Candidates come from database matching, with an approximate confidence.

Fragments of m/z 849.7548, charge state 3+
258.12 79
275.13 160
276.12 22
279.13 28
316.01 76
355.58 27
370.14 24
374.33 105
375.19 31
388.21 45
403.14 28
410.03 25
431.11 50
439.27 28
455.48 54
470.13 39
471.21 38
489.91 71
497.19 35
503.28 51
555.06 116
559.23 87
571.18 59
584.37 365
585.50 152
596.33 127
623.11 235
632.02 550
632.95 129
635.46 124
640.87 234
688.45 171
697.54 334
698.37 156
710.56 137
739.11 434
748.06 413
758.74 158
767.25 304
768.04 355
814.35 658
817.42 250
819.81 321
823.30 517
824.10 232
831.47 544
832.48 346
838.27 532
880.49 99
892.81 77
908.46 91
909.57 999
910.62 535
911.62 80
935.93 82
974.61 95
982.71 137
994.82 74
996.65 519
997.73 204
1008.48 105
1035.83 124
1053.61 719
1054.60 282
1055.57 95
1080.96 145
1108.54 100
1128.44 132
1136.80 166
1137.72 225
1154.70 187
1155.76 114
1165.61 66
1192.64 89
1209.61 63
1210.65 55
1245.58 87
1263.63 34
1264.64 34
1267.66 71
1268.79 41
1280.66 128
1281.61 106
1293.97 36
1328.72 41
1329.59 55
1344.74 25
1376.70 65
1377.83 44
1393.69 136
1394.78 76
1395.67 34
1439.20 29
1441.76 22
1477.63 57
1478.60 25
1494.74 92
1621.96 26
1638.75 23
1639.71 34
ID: [Carbamidomethyl]-QM[Oxidation]DQQLQYTALTGSPNNPLVQK [40%] or QM[Oxidation]D[Carbamidomethyl]QQLQYTALTGSPNNPLVQK [30%]
Same sequence; the site is what is uncertain.
Measured neutral mass: 2546.243 Da
Peaks accounted for (top candidate): 909.57 y8 | 1053.61 y10 | 910.62 y8 13C | 996.65 y9 | 739.11 b12-H2O++ | 748.06 b12++ | 584.37 y5 | 697.54 b11++ | 819.81 b14++ | 1054.60 y10 13C | 817.42 b6 | 640.87 b10++ | 997.73 y9 13C | 1154.70 y11 | 688.45 b11-H2O++ | 275.13 y2 | 585.50 y5 13C | 982.71 b17++ | 1393.69 b11 | 1280.66 b10 | 1155.76 y11 13C | 1281.61 b10 13C | 374.33 y3 | 1108.54 b8 | 1494.74 b12 | 559.23 b4-NH3 | 258.12 y2-NH3 | 1394.78 b11 13C | 1267.66 y12 | 1376.70 b11-NH3 | 1209.61 b9 | 1210.65 b9 13C | 455.48 y8++ | 431.11 b3-NH3 | 1377.83 b11-NH3 13C | 1268.79 y12 13C | 1263.63 b10-NH3 | 1264.64 b10-NH3 13C | 375.19 y3 13C | 1638.75 b14

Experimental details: Sample from Saccharomyces cerevisiae. The study asks whether the histone H3K4 methyltransferase complex SET1C/COMPASS interacts with and methylates the SWI/SNF remodeler subunit Snf2 in vivo. GFP-tagged Snf2 was affinity-purified with GFP nanobodies from wild-type and set1 deletion yeast strains (three biological replicates each, plus untagged controls), and co-purifying proteins and modifications were identified by LC-MS/MS. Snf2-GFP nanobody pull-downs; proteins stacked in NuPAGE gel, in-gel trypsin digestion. Experimental condition: material: Snf2-GFP affinity purification; extract: GFP nanobody pull-down, in-gel trypsin digest. Digestion protease: trypsin. The experiment used Orbitrap Fusion as its mass spectrometer. Fragment tolerance: 0.5 m/z.